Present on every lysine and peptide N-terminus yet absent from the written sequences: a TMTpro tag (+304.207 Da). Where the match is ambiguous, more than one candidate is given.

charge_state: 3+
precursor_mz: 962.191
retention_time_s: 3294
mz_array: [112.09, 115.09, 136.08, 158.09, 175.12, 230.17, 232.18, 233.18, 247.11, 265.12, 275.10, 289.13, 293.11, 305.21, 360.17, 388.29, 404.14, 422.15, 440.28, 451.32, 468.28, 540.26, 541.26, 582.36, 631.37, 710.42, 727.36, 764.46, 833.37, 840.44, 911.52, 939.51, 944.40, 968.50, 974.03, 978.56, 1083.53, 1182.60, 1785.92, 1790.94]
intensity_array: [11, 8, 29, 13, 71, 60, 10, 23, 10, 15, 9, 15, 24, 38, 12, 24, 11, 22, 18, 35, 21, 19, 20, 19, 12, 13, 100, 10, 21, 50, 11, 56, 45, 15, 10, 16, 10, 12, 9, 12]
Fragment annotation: 136.08 (imm. Y); 305.21 (cleaved tag); 440.28 (a1+); 451.32 (y1+); 468.28 (b1+); 582.36 (y2+); 710.42 (y3+); 727.36 (b4+); 764.46 (PFSK internal); 840.44 (b5+); 911.52 (a6+); 939.51 (b6+); 968.50 (y5+); 978.56 (PFSKVD internal); 1083.53 (y6+); 1182.60 (y7+)
Peptide matches:
1. YGSDIVPFSKVDEEQMK, 99%
Monoisotopic mass: 2883.5510 Da; Intensity explained: 48%; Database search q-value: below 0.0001; Source protein: X-ray repair cross-complementing protein 5 (XRCC5, P13010); Measured neutral mass: 2883.551 Da; Order not fixed by the main ion series: G2-D4, P7-K10

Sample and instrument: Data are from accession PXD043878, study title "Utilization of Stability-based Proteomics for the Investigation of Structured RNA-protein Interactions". Taxonomy: Homo sapiens. Sample conditions: strain: LNCaP; material: nuclear lysate. Digestion was done with trypsin. MS instrument: Orbitrap Exploris 480 | fragmentation: HCD.